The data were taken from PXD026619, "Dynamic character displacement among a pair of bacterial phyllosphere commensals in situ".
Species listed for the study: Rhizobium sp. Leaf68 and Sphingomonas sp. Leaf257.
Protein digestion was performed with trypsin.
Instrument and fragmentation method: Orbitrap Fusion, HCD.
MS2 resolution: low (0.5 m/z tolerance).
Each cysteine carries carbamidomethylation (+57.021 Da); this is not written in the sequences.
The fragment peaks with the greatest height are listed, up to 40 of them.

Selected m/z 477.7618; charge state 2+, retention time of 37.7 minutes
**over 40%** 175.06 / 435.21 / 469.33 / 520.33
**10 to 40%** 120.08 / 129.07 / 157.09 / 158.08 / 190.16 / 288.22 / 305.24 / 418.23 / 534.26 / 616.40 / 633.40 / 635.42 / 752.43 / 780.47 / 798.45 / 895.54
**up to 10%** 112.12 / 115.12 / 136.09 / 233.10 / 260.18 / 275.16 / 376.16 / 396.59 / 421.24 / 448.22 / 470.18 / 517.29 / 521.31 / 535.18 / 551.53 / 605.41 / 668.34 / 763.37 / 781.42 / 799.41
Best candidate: RYDVVFR (confident)
Mods: none; Molecular formula: C44H67N13O11; Monoisotopic mass: 953.5083 Da; Precursor error: +0.8 ppm; Intensity explained: 65%; Cleavages seen: 6 of 6; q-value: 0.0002; Precursor neutral mass: 953.509 Da; Stretches of unproven order: none
Assigned peaks: 120.08 = F immonium, 129.07 = a1, 136.09 = Y immonium, 157.09 = y1-H2O, 175.06 = y1, 305.24 = y2-NH3, 418.23 = b3-NH3, 421.24 = y3, 435.21 = b3, 517.29 = b4-NH3, 520.33 = y4, 521.31 = y4 M+1, 534.26 = b4, 535.18 = b4 M+1, 605.41 = a5, 616.40 = b5-NH3, 633.40 = b5, 635.42 = y5, 752.43 = a6, 763.37 = b6-NH3, 780.47 = b6, 798.45 = y6, 799.41 = y6 M+1